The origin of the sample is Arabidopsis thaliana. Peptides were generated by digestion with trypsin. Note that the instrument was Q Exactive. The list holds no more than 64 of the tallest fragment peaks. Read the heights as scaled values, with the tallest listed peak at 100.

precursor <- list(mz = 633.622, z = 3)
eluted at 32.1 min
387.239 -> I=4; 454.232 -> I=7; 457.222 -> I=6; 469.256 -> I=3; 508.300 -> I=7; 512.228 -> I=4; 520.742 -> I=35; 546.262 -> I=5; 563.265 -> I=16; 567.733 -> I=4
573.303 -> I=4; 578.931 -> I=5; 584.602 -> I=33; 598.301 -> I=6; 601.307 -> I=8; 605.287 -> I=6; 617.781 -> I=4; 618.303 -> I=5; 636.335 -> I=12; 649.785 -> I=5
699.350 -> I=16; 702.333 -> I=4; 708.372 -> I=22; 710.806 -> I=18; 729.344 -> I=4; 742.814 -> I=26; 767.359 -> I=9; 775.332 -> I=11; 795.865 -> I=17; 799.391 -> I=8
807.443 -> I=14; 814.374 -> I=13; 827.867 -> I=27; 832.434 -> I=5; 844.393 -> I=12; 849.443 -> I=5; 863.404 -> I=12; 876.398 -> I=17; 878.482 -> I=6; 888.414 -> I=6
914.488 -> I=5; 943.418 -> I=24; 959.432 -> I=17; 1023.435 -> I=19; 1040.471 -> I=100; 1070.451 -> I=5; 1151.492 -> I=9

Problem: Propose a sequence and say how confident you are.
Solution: FPGIGEFQC[Carbamidomethyl]YDKYM[Oxidation]K
Certainty: 99%

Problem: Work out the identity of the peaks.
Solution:
- 567.733: y8-NH3++
- 573.303: a6
- 584.602: y14+++
- 601.307: b6
- 617.781: y9-CH4SO++
- 636.335: y5-CH4SO
- 649.785: y9++
- 742.814: y11++
- 827.867: y13++
- 844.393: y14-CH4SO++
- 863.404: y6
- 876.398: y14++
- 959.432: y7-CH4SO
- 1023.435: y7
- 1151.492: y8
Apparently also in the isolation window: NLPEDTEFFR, charge 2, m/z 634.31; its peaks: b4 454.232, y3 469.256, y4 598.301, y5 699.350, y6 814.374, y7 943.418, y8 1040.471